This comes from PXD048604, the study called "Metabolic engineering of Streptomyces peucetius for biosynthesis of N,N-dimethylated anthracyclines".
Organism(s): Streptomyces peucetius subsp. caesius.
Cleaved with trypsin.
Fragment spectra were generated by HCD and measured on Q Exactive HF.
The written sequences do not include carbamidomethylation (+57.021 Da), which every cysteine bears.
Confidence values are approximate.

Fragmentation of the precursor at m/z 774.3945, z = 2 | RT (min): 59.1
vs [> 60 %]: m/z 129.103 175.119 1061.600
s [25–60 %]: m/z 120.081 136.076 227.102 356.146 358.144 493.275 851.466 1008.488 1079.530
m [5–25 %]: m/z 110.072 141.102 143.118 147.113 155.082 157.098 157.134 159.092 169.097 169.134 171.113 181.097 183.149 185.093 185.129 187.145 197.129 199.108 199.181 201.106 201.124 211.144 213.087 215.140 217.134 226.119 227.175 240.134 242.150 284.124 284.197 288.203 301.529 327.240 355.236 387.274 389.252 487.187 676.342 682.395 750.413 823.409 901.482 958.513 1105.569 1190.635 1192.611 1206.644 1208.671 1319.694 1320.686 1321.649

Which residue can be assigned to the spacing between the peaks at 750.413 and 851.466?
Peak-to-peak difference 101.053; matches threonine (T), residue mass 101.048.

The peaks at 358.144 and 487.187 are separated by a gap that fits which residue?
Observed difference: 129.043. Matching residue: glutamate (E). Residue mass: 129.043.

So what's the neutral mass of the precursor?
The calculation (m/z − 1.00728) × 2 returns 1546.774 Da.

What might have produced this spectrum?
{"MPEEPITFTDLVR": "99%"}

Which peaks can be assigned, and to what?
immonium F: 120.081
y1: 175.119
a2: 201.106
int(PEE): 356.146
b3: 358.144
y3: 387.274
b4: 487.187
y6: 750.413
y7: 851.466
y9: 1061.600
y10: 1190.635
y11: 1319.694
Probable second peptide in the scan: LLGAIAGQFPGFAER, 2+, precursor 773.93. Ions: b2 227.175, b3 284.197, b4 355.236, y6 676.342, y7 823.409, y9 1008.488, y10 1079.530, y11 1192.611